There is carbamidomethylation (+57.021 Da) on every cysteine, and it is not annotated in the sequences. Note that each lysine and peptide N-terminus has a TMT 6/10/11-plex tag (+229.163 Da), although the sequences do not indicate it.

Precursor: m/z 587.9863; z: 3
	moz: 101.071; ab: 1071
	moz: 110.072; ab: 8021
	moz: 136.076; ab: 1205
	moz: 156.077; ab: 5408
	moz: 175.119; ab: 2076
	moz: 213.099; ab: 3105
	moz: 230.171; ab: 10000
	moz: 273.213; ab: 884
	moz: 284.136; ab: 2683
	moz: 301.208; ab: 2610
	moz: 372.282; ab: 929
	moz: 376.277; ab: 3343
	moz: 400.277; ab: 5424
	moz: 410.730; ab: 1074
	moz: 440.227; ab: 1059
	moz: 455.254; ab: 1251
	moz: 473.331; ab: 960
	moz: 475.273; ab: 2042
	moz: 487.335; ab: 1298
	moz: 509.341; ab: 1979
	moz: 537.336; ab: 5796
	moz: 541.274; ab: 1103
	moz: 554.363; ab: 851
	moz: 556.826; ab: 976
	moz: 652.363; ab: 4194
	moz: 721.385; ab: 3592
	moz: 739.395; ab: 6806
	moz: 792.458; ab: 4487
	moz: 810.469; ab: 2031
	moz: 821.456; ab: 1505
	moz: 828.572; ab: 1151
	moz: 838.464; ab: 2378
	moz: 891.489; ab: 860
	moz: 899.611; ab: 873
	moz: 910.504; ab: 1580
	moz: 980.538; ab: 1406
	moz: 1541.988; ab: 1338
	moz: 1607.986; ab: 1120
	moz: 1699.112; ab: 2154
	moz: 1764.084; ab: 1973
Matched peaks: y1 = 156.08 | y2 = 213.10 | y3 = 284.14 | y5 = 440.23 | y6 = 541.27 | b1 = 301.21 | b2 = 400.28 | b3 = 537.34 | b4 = 652.36 | b5 = 739.40 | b6 = 838.46 | b7++ = 455.25 | b8 = 980.54 | b5-H2O = 721.39 | b6-H2O++ = 410.73 | b7-H2O = 891.49 | a1 = 273.21 | a2 = 372.28 | a3 = 509.34 | a6 = 810.47 | imm Q = 101.07 | imm H = 110.07 | whole tag = 230.17
Assignment: AVHN[+0.9840]SVAAQLTGVAGH (99%)
Mods: deamidation on N4; Molecular formula: C73[13C]4H125N22[15N]O24; Theoretical neutral mass: 1760.9372 Da; Error: -0.1 ppm; Bonds covered: 13 of 15; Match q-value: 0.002; Source protein: Zinc finger CCHC domain-containing protein 3 (ZCCHC3, Q9NUD5); Position in protein: 388-403; Species: Homo sapiens; Measured neutral mass: 1760.937 Da

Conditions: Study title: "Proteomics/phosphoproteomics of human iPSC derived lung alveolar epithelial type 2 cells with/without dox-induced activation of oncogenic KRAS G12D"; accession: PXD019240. The sample originates from Homo sapiens. Recorded for this sample: strain: iPSC line with NKX2-1 GFP and SFTPC tdTomato reporters; material: iPSC-derived alveolar epithelial type 2 cells; genotype: doxycycline-inducible KRAS G12D in AAVS1; extract: whole proteome; tmt mix: doxycycline vs vehicle. The proteins had been digested by trypsin. Measurements were performed with Q Exactive HF-X as the instrument. Fragment peaks have been charge-reduced to 1+ wherever their charge could be determined.